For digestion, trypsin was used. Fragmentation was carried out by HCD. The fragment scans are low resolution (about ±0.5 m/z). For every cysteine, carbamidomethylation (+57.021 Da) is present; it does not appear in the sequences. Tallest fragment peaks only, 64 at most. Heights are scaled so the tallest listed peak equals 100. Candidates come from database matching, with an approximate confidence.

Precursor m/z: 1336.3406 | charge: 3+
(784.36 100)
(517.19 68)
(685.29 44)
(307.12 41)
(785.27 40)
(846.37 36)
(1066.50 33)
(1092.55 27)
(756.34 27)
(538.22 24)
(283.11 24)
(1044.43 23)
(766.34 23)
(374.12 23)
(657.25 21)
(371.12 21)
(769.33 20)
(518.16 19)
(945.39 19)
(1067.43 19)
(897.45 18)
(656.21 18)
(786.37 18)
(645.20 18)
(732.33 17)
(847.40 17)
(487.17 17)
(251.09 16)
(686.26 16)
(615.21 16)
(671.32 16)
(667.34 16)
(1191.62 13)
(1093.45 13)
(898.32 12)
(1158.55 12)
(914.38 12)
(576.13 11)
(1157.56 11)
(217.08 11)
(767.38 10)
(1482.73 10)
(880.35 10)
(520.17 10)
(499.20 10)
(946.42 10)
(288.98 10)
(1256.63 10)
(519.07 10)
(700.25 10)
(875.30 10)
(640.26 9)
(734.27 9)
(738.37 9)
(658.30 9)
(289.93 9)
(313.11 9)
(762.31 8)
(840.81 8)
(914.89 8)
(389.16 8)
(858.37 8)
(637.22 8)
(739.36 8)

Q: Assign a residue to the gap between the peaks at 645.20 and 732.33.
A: The residue mass of serine (S) is 87.03, which matches the gap of 87.13.

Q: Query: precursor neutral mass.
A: Neutral mass: 4006.000 Da; formula: (m/z − 1.00728) × 3.

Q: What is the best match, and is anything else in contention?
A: {"LHTDAFVPGQPFELQFLVLENEYQVFVNSKPICQ": "99%"}

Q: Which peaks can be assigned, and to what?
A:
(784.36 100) [b7]
(517.19 68) [y4]
(685.29 44) [b6]
(307.12 41) [y2]
(785.27 40) [b7 isotope]
(846.37 36) [y7]
(1066.50 33) [b10]
(1092.55 27) [y9]
(756.34 27) [a7]
(538.22 24) [b5]
(283.11 24) [?]
(1044.43 23) [?]
(766.34 23) [b7-H2O]
(374.12 23) [?]
(657.25 21) [a6]
(371.12 21) [?]
(769.33 20) [?]
(518.16 19) [y4 isotope]
(945.39 19) [y8]
(1067.43 19) [b10 isotope]
(897.45 18) [?]
(656.21 18) [?]
(786.37 18) [?]
(645.20 18) [y5]
(732.33 17) [y6]
(847.40 17) [y7 isotope]
(487.17 17) [?]
(251.09 16) [b2]
(686.26 16) [b6 isotope]
(615.21 16) [?]
(671.32 16) [?]
(667.34 16) [b6-H2O]
(1191.62 13) [y10]
(1093.45 13) [y9 isotope]
(898.32 12) [?]
(1158.55 12) [?]
(914.38 12) [b16++]
(576.13 11) [?]
(1157.56 11) [?]
(217.08 11) [?]
(767.38 10) [b7-H2O isotope]
(1482.73 10) [y12]
(880.35 10) [?]
(520.17 10) [b5-H2O]
(499.20 10) [y4-H2O]
(946.42 10) [y8 isotope]
(288.98 10) [?]
(1256.63 10) [?]
(519.07 10) [?]
(700.25 10) [?]
(875.30 10) [?]
(640.26 9) [?]
(734.27 9) [?]
(738.37 9) [?]
(658.30 9) [?]
(289.93 9) [?]
(313.11 9) [?]
(762.31 8) [?]
(840.81 8) [b15++]
(914.89 8) [?]
(389.16 8) [?]
(858.37 8) [?]
(637.22 8) [?]
(739.36 8) [?]

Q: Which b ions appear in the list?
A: b2, b5, b6, b7, b10, b15 and b16.

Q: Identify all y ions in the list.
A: y2, y4, y5, y6, y7, y8, y9, y10 and y12.

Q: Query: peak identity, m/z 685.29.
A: m/z 685.29 is identified as b6, representing the first 6 residues (LHTDAF), charge 1+.